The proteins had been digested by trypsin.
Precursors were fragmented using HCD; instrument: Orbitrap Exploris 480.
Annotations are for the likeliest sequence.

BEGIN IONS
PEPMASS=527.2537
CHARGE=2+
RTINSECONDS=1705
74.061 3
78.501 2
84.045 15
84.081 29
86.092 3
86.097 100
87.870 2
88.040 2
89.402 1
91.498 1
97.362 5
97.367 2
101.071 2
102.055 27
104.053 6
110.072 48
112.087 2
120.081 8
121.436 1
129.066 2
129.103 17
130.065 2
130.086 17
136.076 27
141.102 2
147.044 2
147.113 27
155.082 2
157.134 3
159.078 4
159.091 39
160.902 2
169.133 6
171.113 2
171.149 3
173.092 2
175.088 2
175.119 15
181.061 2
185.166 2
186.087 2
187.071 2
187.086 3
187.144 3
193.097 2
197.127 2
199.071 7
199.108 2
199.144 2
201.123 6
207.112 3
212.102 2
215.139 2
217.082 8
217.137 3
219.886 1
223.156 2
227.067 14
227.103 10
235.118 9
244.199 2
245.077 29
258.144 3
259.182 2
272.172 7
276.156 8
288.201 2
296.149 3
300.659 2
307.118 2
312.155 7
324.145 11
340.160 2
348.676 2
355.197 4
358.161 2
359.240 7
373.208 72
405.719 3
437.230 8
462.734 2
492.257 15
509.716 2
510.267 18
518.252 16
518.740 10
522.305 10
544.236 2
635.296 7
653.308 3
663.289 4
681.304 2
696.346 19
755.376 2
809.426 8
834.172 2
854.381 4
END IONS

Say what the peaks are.
147.113 y1 +K, 276.156 y2 +E, 373.208 y3 +P, 510.267 y4 +H, 696.346 y5 +W, 348.676 y5 2+, 809.426 y6 +I, 462.734 y7 2+ +D, 245.077 b2 +ED, 358.161 b3 +I, 544.236 b4 +W, 681.304 b5 +H, 129.103 y1-H2O, 130.086 y1-NH3, 258.144 y2-H2O, 355.197 y3-H2O, 492.257 y4-H2O, 340.160 y5-NH3 2+, 227.067 b2-H2O, 663.289 b5-H2O, 102.055 a1, 217.082 a2, 653.308 a5, 518.252 prec-H2O 2+, 518.740 prec-NH3 2+, 199.108 internal-PE-CO, 227.103 internal-PE, 235.118 internal-HP, 296.149 internal-WH-CO, 324.145 internal-WH, 437.230 internal-IWH, 84.045 imm E-H2O, 84.081 imm K-NH3, 86.097 imm L/I, 88.040 imm D, 110.072 imm H, 159.091 imm W

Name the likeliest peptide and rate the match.
1) EDIWHPEK [0.99]

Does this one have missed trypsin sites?
Missed sites: 0.